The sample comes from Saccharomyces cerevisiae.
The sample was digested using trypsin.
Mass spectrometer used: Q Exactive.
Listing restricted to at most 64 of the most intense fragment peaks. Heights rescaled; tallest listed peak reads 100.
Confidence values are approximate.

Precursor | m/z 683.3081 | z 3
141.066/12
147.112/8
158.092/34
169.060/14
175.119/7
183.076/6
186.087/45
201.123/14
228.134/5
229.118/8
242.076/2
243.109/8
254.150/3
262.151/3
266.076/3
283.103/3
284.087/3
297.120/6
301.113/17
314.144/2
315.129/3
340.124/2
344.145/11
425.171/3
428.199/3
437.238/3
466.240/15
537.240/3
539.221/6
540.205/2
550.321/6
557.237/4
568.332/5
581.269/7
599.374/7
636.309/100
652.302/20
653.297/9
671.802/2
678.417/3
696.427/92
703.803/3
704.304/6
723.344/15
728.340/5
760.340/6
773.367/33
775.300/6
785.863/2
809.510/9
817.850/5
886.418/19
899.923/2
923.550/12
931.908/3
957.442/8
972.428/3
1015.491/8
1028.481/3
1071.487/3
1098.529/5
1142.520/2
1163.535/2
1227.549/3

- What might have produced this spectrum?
  NADLDLDEM(ox)ELHPYNSR
Probability correct: 0.99

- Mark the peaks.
  a2	158.092
b2-NH3	169.060
y1	175.119
b2	186.087
DL-CO internal	201.123
DL internal	229.118
y2	262.151
b3-H2O	283.103
b3-NH3	284.087
b3	301.113
DLD internal	344.145
y5	636.309
y11-CH4SO 2+	671.802
y11 2+	703.803
y12-CH4SO 2+	728.340
y12 2+	760.340
y6	773.367
y13-CH4SO 2+	785.863
y13 2+	817.850
y15 2+	931.908
y8	1015.491
y9-CH4SO	1098.529

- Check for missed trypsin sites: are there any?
  None were missed.

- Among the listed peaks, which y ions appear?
  y1, y2, y5, y6, y8, y11, y12, y13 and y15.